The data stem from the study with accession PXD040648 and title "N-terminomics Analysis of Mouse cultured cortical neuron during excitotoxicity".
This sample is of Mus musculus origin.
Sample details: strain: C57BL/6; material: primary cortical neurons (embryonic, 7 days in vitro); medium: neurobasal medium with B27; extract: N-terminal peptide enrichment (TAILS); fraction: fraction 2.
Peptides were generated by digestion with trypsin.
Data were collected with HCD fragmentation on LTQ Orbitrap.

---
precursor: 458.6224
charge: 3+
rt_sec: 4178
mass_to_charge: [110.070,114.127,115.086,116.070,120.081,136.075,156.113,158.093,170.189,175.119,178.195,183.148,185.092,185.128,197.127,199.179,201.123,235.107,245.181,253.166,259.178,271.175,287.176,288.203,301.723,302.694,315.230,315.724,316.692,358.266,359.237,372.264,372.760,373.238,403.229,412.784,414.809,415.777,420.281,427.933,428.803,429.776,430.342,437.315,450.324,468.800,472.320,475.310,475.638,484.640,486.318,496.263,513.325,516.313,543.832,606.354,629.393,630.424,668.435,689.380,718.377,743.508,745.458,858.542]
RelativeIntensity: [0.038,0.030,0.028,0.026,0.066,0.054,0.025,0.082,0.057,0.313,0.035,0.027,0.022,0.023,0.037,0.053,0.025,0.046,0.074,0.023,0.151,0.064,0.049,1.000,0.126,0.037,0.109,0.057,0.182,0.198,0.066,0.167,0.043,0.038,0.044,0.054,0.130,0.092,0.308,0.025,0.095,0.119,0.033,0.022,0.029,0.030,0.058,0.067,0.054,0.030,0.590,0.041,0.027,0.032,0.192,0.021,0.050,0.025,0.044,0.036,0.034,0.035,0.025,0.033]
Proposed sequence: DFK(+28.03)GK(+28.03)ILIDIR
Confidence: 0.85
Other candidates: none of these (0.15)
Modifications: dimethylation on K3 and dimethylation on K5
Elemental formula: C65H112N16O16
Explained intensity: 55%
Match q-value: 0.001
Neutral mass: 1372.845 Da
Peak annotations:
120.081 → immonium F
158.093 → y1-NH3
175.119 → y1
235.107 → a2
271.175 → y2-NH3
288.203 → y2
316.692 → b5++
373.238 → b6++
403.229 → y3
420.281 → y10+++
429.776 → b7++
486.318 → b8++
516.313 → y4
543.832 → b9++
629.393 → y5
745.458 → b6
858.542 → b7